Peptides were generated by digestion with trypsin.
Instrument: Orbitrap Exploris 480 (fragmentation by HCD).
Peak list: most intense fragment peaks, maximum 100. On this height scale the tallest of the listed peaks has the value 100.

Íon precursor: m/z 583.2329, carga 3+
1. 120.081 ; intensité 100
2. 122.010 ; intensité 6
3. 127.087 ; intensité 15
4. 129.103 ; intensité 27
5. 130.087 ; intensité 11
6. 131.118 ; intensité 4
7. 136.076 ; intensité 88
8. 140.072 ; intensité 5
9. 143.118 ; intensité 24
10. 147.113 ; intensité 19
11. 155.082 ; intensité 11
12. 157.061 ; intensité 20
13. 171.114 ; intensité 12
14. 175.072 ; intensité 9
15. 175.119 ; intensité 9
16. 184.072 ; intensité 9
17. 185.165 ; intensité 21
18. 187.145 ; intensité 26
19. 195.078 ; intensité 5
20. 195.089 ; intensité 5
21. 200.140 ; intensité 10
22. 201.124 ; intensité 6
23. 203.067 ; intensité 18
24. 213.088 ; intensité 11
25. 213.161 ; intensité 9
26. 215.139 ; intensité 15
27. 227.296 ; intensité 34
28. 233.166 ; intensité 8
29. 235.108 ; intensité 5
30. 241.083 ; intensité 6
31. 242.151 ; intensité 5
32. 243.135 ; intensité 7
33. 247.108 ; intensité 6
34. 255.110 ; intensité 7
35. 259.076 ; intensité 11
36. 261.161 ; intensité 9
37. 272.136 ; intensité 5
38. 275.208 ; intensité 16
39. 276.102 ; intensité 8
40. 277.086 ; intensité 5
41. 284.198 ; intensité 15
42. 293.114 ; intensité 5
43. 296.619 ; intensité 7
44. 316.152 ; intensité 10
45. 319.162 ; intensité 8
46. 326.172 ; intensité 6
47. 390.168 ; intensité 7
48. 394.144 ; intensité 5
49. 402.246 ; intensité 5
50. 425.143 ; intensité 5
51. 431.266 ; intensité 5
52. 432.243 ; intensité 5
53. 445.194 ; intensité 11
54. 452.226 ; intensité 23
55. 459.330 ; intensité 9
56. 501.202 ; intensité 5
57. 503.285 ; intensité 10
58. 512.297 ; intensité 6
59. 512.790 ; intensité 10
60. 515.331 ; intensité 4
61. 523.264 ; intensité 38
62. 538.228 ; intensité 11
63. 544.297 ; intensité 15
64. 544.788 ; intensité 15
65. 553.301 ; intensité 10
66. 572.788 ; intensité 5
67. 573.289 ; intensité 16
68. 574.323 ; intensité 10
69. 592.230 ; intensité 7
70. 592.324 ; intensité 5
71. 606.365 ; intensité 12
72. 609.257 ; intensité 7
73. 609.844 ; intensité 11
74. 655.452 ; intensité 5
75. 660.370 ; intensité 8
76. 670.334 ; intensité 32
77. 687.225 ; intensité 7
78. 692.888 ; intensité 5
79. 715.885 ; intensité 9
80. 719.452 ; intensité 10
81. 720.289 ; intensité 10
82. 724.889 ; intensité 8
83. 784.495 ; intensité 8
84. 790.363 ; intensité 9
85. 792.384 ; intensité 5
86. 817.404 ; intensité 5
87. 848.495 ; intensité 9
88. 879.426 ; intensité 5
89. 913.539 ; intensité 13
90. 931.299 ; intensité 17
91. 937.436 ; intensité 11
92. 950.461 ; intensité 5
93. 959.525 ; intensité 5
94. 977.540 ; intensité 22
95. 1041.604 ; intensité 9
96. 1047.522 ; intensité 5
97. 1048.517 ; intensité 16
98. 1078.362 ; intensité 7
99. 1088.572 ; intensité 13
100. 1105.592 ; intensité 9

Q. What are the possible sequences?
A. {"GHDDLC[Methylthio]EDFFAYNR": "99%"}

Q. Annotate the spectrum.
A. 120.081 -> imm(F) | 136.076 -> imm(Y) | 523.264 -> y4 | 670.334 -> y5 | 452.226 -> y3 | 931.299 -> b8 | 538.228 -> b5 | 175.119 -> y1 | 687.225 -> b6 | 1078.362 -> b9 | 817.404 -> y6 | 195.089 -> b2 | 272.136 -> y2-NH3 | 425.143 -> b4

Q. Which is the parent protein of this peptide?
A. GroES-like zinc-binding alcohol dehydrogenase family protein (HER2, F4KAS6), residues 158 to 171; the same sequence is also encoded elsewhere (other genes: 4).

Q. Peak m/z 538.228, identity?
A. The identity of the m/z 538.228 peak is b5: the first 5 residues (GHDDL), charge 1+.

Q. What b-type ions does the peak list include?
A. b2, b4, b5, b6, b8 and b9.